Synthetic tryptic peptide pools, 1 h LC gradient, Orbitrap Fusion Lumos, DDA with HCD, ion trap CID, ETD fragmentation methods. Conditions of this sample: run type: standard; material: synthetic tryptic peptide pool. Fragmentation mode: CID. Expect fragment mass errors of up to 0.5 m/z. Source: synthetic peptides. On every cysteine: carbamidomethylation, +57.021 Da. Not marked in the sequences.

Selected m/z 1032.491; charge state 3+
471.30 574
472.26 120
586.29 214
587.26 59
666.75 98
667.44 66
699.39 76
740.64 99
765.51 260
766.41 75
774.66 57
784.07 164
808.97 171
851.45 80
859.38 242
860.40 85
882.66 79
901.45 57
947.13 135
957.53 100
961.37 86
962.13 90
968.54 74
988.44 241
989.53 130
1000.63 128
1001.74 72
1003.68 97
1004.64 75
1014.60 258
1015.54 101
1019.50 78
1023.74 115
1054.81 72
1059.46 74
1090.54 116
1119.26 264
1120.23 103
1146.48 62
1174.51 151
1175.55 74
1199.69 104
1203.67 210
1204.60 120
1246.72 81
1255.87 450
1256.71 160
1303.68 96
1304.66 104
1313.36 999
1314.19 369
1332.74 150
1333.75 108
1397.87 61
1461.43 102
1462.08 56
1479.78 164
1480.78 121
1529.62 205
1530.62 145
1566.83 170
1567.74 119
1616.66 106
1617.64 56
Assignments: 471.30 [y4], 472.26 [y4 iso1], 586.29 [y5], 587.26 [y5 iso1], 699.39 [y6], 740.64 [b13²⁺], 765.51 [y12²⁺], 784.07 [b14²⁺], 808.97 [y13²⁺], 859.38 [y7], 860.40 [y7 iso1], 882.66 [y14²⁺], 947.13 [y15²⁺], 961.37 [b17²⁺], 988.44 [y8], 989.53 [y8 iso1], 1003.68 [y16²⁺], 1019.50 [b9], 1054.81 [b18²⁺], 1090.54 [b10], 1119.26 [b19²⁺], 1146.48 [y19²⁺], 1174.51 [y9], 1175.55 [y9 iso1], 1203.67 [b11], 1204.60 [b11 iso1], 1246.72 [b21-H2O²⁺], 1255.87 [b21²⁺], 1303.68 [y10], 1313.36 [b22²⁺], 1332.74 [b12], 1333.75 [b12 iso1], 1461.43 [b25²⁺], 1479.78 [b13], 1480.78 [b13 iso1], 1529.62 [y12], 1530.62 [y12 iso1], 1566.83 [b14], 1567.74 [b14 iso1], 1616.66 [y13], 1617.64 [y13 iso1]
Leading candidate: M(+15.99)GLLAFRDVALEFSPEEWECLDPAQR - 99%
Chemical formula: C137H207N35O43S2 | Theoretical neutral mass: 3094.4528 Da | Intensity explained: 74% | Cleavages seen: 15 of 25 | Order not shown by the fragments: M1-R7, D8-V9, P15-E16, P23-Q25